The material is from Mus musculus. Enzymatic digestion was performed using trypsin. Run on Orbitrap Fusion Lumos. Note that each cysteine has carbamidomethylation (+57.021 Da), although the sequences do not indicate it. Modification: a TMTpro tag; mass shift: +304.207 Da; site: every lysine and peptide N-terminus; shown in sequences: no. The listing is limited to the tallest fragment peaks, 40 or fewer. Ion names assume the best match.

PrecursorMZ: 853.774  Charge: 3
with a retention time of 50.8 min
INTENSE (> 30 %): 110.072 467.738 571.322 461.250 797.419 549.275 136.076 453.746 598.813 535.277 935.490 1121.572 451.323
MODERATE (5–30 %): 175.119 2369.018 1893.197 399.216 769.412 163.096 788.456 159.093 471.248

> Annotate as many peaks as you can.
110.072 = immonium H, 136.076 = immonium Y, 159.093 = immonium W, 175.119 = y1, 399.216 = b4++, 461.250 = y5, 467.738 = b5++, 549.275 = b6++, 571.322 = b2, 598.813 = b7++, 797.419 = b4, 935.490 = y9, 1121.572 = y10

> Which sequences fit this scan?
  EHPEHYVLEWFLVDGTGAR | almost certain, 99%

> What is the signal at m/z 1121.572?
m/z 1121.572 corresponds to y10, i.e. the last 10 residues (WFLVDGTGAR), charge 1+.

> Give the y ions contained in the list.
y1, y5, y9 and y10.